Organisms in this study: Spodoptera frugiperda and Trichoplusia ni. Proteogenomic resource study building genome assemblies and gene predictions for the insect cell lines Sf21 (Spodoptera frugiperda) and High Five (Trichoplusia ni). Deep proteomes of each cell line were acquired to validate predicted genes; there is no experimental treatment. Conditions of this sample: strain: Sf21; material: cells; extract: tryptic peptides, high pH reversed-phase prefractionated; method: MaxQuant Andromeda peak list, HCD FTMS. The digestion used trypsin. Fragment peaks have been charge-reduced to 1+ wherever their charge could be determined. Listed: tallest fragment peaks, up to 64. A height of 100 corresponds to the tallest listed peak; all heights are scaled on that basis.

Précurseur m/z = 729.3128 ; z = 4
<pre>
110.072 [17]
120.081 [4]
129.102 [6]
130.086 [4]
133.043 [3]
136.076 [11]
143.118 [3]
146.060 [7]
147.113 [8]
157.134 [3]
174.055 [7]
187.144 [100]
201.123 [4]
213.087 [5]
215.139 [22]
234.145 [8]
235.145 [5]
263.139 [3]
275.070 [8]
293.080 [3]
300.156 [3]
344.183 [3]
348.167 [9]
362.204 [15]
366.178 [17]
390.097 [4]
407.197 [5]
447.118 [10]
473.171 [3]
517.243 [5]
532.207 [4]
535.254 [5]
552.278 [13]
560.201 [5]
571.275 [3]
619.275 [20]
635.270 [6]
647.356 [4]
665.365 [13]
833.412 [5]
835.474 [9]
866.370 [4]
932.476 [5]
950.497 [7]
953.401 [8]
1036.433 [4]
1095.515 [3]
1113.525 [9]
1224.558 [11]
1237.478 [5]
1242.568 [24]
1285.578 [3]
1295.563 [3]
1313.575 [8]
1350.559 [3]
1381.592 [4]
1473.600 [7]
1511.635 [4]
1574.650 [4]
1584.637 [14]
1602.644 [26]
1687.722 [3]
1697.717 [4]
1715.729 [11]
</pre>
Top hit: EVHPGLYHC[+57.0215]GYC[+57.0215]ELVM[+15.9949]SGW[+3.9949]PDMEK, probability 40%
Precursor neutral mass: 2913.222 Da
Fragment assignments: 110.07 = Imm-H, 129.10 = y1-H2O, 130.09 = y1-NH3, 133.04 = Imm-C(cam), 136.08 = Imm-Y, 147.11 = y1, 201.12 = a2, 348.17 = b3-H2O, 366.18 = b3, 407.20 = y3, 473.17 = internal PDME, 619.28 = y5, 866.37 = y7, 953.40 = y8, 1036.43 = y9-CH4SO, 1285.58 = a11, 1295.56 = b11-H2O, 1313.58 = b11, 1473.60 = b12, 1574.65 = a13, 1584.64 = b13-H2O, 1602.64 = b13, 1697.72 = b14-H2O, 1715.73 = b14